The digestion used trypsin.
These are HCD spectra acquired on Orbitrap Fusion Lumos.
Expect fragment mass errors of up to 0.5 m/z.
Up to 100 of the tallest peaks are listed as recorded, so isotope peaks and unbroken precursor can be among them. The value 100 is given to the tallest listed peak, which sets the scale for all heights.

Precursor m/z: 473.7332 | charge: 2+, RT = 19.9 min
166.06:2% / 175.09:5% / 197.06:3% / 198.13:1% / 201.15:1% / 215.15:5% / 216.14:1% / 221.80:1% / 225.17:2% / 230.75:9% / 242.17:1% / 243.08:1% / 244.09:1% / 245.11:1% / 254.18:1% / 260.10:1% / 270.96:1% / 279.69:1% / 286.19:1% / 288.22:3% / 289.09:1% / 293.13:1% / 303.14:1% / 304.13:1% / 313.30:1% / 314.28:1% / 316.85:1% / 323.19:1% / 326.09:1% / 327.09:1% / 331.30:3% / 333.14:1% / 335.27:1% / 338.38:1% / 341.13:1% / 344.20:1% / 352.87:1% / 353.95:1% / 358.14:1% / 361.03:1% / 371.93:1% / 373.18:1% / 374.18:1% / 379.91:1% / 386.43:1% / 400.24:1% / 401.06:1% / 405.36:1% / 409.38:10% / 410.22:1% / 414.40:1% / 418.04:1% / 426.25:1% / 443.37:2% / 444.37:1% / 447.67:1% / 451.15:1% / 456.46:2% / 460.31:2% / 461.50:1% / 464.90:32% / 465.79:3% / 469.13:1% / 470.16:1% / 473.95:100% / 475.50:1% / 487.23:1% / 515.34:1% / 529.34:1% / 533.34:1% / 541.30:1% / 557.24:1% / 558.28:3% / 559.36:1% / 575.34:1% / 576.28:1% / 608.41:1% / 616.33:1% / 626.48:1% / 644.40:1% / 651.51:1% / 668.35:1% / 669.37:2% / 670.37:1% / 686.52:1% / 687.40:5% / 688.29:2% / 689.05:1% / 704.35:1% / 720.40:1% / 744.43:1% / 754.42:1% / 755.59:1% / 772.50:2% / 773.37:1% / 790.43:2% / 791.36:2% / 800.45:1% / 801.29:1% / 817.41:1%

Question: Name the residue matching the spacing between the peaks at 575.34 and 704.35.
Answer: Spacing 129.01 -> glutamate (E), residue mass 129.04.

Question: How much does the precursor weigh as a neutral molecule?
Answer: Take the m/z, subtract 1.00728, multiply what remains by 2, and you get 945.452 Da.

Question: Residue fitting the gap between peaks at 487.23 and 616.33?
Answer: The residue matching the gap of 129.10 is glutamate (E), residue mass 129.04.

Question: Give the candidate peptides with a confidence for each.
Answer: ELEDERR, probability 98%

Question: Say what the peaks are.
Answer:
- 175.09: y1
- 331.30: y2
- 460.31: y3
- 575.34: y4
- 288.22: y4^2+
- 704.35: y5
- 409.38: y6^2+
- 243.08: b2
- 487.23: b4
- 616.33: b5
- 772.50: b6
- 314.28: y2-NH3
- 443.37: y3-NH3
- 557.24: y4-H2O
- 558.28: y4-NH3
- 686.52: y5-H2O
- 687.40: y5-NH3
- 800.45: y6-NH3
- 225.17: b2-H2O
- 215.15: a2
- 344.20: a3
- 464.90: prec-H2O^2+
- 444.37: y3-NH3 iso1
- 559.36: y4-NH3 iso1
- 688.29: y5-NH3 iso1
- 773.37: b6 iso1
- 801.29: y6-NH3 iso1